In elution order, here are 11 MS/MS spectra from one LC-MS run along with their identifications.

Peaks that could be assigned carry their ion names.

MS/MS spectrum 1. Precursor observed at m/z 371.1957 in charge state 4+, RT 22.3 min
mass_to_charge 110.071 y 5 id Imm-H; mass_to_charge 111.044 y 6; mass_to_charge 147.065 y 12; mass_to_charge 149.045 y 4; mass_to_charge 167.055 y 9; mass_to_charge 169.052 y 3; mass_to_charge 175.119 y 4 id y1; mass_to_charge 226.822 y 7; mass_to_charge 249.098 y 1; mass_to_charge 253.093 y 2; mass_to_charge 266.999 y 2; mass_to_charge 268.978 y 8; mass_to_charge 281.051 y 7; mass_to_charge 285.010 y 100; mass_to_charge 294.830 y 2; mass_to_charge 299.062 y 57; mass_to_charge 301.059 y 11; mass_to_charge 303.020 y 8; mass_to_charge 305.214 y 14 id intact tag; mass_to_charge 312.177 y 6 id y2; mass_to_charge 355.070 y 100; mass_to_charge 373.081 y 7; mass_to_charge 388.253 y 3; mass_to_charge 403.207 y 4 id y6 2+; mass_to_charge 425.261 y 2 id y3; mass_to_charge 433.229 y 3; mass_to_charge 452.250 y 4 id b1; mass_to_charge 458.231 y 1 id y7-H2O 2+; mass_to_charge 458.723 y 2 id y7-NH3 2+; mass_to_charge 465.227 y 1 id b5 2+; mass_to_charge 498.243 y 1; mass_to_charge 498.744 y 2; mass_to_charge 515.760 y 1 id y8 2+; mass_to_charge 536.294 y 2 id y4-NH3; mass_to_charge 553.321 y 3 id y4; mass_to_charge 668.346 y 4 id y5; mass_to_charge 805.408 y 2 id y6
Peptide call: (tmtpro)-M(ox)PQHDQLHR
Assignment confidence: 90%
Formula: C56[13C]7H101N19[15N]2O18S; Calculated mass: 1480.7530 Da; Precursor mass error: +0.5 ppm; Bond coverage: 7 of 8; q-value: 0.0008

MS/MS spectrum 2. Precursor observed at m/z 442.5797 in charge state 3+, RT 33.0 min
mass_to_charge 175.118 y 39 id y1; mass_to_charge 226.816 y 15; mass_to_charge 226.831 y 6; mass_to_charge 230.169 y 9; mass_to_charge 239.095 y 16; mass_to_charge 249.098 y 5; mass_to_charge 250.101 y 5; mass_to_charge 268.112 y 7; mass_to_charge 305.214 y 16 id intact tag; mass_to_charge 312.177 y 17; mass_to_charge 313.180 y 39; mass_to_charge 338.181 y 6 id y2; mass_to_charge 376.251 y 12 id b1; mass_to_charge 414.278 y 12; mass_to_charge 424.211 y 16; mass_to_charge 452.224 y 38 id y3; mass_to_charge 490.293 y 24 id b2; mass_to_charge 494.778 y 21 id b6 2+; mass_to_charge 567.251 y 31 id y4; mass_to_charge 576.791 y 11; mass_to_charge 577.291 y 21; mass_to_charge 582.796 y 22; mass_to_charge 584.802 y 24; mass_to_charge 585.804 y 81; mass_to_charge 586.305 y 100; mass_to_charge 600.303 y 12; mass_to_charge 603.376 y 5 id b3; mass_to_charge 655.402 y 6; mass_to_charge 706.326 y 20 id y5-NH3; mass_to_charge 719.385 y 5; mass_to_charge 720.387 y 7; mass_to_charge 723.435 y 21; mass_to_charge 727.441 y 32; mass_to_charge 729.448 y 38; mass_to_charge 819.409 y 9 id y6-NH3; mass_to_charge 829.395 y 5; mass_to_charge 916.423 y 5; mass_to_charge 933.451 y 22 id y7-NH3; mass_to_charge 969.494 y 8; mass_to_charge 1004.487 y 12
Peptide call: (tmtpro)-ANLRDNYR
Assignment confidence: 99%
Formula: C50[13C]7H93N17[15N]2O17; Calculated mass: 1324.7172 Da; Precursor mass error: +0.0 ppm; Bond coverage: 7 of 7; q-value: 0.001

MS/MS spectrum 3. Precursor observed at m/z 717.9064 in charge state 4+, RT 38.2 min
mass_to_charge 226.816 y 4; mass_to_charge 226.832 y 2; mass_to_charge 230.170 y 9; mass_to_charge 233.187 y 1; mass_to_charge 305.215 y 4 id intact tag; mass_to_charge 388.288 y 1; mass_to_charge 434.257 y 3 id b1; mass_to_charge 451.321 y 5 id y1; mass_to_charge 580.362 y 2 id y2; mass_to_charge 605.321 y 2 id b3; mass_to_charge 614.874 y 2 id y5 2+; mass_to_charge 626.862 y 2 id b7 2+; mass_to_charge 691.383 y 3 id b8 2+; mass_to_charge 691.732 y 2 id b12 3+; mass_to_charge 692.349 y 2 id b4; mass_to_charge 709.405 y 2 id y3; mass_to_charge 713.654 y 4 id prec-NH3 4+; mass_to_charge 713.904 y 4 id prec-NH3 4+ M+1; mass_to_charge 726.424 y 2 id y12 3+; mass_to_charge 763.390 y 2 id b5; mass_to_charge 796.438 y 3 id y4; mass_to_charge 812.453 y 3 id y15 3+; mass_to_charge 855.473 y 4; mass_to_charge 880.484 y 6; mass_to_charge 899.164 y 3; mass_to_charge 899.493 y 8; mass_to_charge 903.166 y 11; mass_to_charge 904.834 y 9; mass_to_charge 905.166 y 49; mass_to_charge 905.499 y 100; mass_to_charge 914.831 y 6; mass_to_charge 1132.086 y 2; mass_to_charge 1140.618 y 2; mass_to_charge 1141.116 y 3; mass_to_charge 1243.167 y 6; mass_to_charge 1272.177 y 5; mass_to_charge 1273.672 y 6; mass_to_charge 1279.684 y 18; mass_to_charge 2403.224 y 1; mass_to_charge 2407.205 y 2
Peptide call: (tmtpro)-EGNSAGK(tmtpro)ETSAK(tmtpro)SEEK(tmtpro)
Assignment confidence: 90%
Formula: C97[13C]28H210N24[15N]8O42; Calculated mass: 2867.5983 Da; Precursor mass error: -0.6 ppm; Bond coverage: 11 of 15; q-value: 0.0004

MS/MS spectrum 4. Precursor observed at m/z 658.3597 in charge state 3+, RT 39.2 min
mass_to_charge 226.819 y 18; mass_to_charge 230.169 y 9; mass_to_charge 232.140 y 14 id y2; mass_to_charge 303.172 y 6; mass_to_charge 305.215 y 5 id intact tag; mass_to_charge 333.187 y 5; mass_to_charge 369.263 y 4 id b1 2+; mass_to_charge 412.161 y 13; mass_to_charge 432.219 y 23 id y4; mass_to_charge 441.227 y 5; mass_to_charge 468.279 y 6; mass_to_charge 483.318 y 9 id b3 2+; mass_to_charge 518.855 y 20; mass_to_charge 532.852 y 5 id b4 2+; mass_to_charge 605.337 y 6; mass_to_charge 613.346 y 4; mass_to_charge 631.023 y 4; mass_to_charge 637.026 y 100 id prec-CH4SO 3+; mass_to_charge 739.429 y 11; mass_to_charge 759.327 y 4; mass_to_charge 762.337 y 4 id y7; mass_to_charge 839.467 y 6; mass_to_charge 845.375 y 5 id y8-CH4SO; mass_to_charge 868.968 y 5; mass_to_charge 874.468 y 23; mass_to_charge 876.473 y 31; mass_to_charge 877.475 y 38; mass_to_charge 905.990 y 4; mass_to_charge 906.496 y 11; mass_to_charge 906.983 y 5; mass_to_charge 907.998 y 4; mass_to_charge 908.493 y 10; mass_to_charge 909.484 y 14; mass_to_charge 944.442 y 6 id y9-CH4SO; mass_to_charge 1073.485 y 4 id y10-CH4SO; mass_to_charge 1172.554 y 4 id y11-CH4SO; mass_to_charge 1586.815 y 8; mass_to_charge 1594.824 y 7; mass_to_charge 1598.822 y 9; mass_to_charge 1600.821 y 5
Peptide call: (tmtpro)-K(tmtpro)VEVM(ox)NTDAEGR
Assignment confidence: 90%
Formula: C70[13C]14H143N19[15N]4O28S; Calculated mass: 1972.0545 Da; Precursor mass error: +1.4 ppm; Bond coverage: 6 of 11; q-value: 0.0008

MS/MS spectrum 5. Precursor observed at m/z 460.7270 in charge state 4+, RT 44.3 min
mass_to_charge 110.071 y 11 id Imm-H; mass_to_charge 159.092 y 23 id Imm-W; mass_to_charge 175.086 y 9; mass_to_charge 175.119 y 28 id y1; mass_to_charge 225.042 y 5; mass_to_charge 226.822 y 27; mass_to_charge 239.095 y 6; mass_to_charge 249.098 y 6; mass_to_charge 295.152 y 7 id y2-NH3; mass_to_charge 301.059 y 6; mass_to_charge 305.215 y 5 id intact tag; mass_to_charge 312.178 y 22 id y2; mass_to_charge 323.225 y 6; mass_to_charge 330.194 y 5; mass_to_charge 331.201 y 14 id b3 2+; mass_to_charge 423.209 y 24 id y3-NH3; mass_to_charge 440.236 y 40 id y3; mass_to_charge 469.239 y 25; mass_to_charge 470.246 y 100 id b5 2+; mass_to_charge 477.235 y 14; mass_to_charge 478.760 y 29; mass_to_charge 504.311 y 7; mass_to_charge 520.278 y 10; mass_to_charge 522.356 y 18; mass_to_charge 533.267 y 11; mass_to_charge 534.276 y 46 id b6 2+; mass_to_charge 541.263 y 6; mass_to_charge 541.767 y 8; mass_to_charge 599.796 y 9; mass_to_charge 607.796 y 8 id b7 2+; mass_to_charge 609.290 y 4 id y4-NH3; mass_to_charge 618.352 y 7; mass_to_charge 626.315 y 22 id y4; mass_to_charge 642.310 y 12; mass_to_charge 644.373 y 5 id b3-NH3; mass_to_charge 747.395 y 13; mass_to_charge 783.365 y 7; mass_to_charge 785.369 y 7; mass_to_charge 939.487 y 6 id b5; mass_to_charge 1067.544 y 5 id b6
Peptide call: (tmtpro)-RAEYDQM(ox)WQHR
Assignment confidence: 99%
Formula: C73[13C]7H119N23[15N]2O23S; Calculated mass: 1838.8807 Da; Precursor mass error: -1.0 ppm; Bond coverage: 7 of 10; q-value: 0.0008

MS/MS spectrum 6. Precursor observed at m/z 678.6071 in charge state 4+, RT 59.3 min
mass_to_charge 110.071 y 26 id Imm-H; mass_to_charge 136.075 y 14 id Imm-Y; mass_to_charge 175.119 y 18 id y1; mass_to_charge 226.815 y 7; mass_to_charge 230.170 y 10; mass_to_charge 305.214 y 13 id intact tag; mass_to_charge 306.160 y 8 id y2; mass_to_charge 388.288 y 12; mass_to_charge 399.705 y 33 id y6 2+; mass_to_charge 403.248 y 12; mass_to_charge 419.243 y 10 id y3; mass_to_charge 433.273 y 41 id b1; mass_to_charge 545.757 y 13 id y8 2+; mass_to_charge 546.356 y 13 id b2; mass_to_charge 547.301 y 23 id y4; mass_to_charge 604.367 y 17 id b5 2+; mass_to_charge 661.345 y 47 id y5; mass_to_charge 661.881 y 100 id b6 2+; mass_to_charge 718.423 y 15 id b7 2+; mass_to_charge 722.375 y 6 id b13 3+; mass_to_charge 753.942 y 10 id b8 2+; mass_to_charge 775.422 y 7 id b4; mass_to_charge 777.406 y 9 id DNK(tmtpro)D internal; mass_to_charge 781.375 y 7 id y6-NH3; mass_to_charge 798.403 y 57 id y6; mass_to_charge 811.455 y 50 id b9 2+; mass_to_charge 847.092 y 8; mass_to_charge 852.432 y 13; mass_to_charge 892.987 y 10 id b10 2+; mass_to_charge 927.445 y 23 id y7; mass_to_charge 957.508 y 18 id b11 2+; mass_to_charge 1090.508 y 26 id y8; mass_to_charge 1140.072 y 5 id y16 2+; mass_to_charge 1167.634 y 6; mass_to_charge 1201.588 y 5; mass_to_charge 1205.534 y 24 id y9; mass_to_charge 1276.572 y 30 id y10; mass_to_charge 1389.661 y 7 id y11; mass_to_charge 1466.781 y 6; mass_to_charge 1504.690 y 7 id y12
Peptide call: (tmtpro)-QLDNK(tmtpro)DIADYEHNQLMR
Assignment confidence: 99%
Formula: C104[13C]14H189N29[15N]4O37S; Calculated mass: 2710.3994 Da; Precursor mass error: -0.0 ppm; Bond coverage: 15 of 16; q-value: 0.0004

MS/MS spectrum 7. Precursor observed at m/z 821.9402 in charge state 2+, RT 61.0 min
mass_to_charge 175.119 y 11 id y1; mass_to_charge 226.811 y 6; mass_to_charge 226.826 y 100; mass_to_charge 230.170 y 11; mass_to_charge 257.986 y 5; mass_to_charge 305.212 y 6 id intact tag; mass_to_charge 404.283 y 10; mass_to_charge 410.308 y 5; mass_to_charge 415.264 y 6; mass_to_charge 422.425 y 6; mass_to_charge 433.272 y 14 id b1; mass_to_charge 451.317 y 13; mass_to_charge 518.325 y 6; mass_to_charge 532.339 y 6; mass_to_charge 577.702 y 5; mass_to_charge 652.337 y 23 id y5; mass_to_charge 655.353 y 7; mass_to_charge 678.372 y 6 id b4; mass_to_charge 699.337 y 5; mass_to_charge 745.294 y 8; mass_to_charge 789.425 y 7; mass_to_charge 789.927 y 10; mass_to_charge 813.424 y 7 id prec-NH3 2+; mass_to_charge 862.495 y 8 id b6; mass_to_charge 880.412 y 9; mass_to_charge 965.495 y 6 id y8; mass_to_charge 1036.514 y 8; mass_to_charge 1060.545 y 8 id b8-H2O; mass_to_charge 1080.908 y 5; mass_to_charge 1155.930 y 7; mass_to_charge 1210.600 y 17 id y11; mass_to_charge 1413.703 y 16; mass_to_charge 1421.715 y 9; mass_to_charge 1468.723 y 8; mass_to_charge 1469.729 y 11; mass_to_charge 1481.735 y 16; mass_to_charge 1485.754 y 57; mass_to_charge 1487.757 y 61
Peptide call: (tmtpro)-QSSAALESYLNR
Assignment confidence: 90%
Formula: C64[13C]7H116N18[15N]2O24; Calculated mass: 1641.8647 Da; Precursor mass error: +0.7 ppm; Bond coverage: 5 of 11; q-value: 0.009

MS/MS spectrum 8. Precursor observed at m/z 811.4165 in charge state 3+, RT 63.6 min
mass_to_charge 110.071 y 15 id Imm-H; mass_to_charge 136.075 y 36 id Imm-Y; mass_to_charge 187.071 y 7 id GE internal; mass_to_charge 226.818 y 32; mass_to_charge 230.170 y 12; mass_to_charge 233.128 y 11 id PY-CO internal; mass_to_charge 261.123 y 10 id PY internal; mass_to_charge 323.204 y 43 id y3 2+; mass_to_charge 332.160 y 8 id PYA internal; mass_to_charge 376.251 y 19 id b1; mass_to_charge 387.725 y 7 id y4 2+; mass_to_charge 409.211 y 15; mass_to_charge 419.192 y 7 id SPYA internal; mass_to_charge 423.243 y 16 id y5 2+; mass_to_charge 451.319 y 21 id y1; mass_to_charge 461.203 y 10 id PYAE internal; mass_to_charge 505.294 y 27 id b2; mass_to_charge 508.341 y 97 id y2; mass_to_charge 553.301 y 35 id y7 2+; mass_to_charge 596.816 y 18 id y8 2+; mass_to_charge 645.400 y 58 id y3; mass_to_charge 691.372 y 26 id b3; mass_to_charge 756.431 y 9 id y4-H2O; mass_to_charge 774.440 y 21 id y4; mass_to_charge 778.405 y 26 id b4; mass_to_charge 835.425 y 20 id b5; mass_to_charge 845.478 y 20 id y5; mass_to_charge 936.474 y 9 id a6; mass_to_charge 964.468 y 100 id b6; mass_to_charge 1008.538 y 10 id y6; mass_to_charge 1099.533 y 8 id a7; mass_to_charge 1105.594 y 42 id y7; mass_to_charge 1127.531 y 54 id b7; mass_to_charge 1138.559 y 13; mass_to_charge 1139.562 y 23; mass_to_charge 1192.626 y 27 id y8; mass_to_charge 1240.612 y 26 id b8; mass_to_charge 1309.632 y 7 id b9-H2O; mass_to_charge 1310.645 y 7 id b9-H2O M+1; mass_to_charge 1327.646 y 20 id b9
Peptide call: (tmtpro)-AEWSGEYISPYAEHGK(tmtpro)
Assignment confidence: 99%
Formula: C99[13C]14H164N22[15N]4O33; Calculated mass: 2431.2305 Da; Precursor mass error: -1.2 ppm; Bond coverage: 15 of 15; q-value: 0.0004

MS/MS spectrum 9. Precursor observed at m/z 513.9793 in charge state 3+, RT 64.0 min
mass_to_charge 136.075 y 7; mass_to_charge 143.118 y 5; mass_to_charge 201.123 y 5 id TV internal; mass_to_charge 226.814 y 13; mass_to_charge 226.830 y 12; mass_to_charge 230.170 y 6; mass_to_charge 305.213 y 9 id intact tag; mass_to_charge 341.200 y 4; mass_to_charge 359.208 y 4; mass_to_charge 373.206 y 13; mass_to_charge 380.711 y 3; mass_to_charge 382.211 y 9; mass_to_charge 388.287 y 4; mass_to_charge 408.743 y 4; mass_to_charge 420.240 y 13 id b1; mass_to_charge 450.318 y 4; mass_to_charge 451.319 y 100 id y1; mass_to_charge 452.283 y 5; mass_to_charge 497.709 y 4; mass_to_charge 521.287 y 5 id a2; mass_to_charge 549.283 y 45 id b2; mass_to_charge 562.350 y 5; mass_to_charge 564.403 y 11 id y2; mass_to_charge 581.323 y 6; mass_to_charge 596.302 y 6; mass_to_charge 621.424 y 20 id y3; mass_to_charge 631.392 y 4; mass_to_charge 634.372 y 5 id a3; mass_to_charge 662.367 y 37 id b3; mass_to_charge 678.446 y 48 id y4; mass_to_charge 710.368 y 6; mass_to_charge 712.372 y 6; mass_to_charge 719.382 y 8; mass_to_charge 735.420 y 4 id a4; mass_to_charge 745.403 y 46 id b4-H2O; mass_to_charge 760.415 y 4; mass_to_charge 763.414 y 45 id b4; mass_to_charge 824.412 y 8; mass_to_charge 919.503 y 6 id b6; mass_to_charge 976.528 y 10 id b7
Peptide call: (tmtpro)-DELTVGGIK(tmtpro)
Assignment confidence: 99%
Formula: C56[13C]14H120N12[15N]4O21; Calculated mass: 1538.9165 Da; Precursor mass error: -0.3 ppm; Bond coverage: 8 of 8; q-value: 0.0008

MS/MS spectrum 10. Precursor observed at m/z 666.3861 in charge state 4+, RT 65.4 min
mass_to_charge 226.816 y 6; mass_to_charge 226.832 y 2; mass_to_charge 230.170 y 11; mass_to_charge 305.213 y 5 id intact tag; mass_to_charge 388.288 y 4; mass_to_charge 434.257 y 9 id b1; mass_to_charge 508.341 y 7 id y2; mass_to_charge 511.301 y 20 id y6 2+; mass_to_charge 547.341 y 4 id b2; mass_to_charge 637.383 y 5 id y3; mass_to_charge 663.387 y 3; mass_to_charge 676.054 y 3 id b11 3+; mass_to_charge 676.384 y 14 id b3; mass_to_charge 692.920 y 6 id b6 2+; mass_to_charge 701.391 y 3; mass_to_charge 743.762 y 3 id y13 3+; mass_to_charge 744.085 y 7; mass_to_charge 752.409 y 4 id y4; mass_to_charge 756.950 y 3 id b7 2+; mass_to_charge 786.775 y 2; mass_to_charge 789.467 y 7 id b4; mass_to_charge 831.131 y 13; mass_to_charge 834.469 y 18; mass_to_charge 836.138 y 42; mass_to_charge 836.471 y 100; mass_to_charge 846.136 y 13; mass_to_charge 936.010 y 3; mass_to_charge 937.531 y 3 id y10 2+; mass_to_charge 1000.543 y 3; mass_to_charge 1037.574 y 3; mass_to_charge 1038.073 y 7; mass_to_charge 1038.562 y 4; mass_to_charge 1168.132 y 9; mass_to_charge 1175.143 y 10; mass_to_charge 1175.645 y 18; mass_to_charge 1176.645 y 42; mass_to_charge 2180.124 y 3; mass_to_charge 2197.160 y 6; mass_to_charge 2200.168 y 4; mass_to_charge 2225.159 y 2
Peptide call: (tmtpro)-EIEIYK(tmtpro)QELRDEGK(tmtpro)
Assignment confidence: 99%
Formula: C100[13C]21H199N23[15N]6O36; Calculated mass: 2661.5159 Da; Precursor mass error: -0.2 ppm; Bond coverage: 10 of 13; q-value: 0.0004

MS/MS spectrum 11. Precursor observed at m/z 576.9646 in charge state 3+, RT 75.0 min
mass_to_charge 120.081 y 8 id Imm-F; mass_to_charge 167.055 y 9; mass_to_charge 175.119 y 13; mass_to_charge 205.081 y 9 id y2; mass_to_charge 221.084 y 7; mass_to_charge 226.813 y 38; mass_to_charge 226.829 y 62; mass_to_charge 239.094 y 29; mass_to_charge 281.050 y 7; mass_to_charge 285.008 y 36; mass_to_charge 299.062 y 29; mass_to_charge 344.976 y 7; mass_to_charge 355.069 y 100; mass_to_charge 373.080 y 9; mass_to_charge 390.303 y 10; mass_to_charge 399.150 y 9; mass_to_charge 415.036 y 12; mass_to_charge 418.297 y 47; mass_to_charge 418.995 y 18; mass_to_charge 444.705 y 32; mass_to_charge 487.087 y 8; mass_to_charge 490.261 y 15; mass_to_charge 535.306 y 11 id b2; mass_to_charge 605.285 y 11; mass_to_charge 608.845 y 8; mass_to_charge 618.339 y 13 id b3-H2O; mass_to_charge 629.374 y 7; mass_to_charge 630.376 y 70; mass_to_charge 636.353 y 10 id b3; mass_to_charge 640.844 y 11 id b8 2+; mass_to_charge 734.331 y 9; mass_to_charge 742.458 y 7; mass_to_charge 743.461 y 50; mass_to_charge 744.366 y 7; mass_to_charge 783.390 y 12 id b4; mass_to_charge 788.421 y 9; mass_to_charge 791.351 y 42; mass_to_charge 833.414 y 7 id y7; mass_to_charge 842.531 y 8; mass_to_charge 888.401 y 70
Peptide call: (tmtpro)-TETM(ox)ILRDPFDA
Assignment confidence: 90%
Formula: C69[13C]7H122N16[15N]2O25S; Calculated mass: 1727.8725 Da; Precursor mass error: -0.3 ppm; Bond coverage: 6 of 11; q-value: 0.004
Further peaks fit a co-eluting peptide: (tmtpro)-LPDLVPGEDVTDR [z=3] - y1 175.119; y4 490.261; y5 605.285; b3 630.376; y6 734.331; b4 743.461; y7 791.351; b5 842.531; y8 888.401

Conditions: Digestion protease: trypsin. The data come from Orbitrap Fusion Lumos.